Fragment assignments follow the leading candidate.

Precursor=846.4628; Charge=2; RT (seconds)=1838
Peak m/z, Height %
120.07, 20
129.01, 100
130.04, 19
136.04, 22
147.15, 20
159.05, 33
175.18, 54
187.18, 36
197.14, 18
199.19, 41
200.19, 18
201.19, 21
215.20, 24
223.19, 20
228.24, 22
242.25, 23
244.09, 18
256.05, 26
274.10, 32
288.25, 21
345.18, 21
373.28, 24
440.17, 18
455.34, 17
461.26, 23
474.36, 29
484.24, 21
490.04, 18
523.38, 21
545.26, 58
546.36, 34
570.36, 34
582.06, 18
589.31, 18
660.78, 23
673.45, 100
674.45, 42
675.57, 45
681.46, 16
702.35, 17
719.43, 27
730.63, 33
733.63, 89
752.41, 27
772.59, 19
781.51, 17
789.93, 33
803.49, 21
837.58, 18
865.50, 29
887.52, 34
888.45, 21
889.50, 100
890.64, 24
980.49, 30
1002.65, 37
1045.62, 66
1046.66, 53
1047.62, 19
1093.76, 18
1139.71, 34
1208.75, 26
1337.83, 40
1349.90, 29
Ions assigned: 147.15 y1 +K, 461.26 y4 +SNI, 589.31 y5 +Q, 752.41 y6 +Y, 865.50 y7 +L, 980.49 y8 +D, 1093.76 y9 +L, 1208.75 y10 +D, 1337.83 y11 +E, 733.63 y12^2 +K, 789.93 y13^2 +L, 484.24 b4, 129.01 y1-H2O, 242.25 y2-H2O, 199.19 a2, 837.58 parent-H2O^2, 136.04 imm. Y
Likeliest peptide: ILKEDLDLYQSNIK
ID confidence: almost certain
Modified residues: none
Elemental formula: C76H126N18O25
Error: -1.8 ppm
Backbone bonds with an ion: 11 of 13
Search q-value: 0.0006
Protein: Dihydrolipoyllysine-residue acetyltransferase component of pyruvate dehydrogenase complex (aceF, P57302)
Location: 132-145
Order not fixed by the main ion series: S11-I13

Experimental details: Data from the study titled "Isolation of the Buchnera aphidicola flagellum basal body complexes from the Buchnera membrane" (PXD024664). Sample source (organism): Buchnera aphidicola str. APS (Acyrthosiphon pisum). The sample: strain: APS (symbiont of Acyrthosiphon pisum); material: Buchnera cells isolated from pea aphids; host: Acyrthosiphon pisum line LSR1, 4th instar. The protein sample was treated with trypsin for digestion. MS used: Orbitrap Fusion. Fragments were measured at unit resolution, so match them within 0.5 m/z.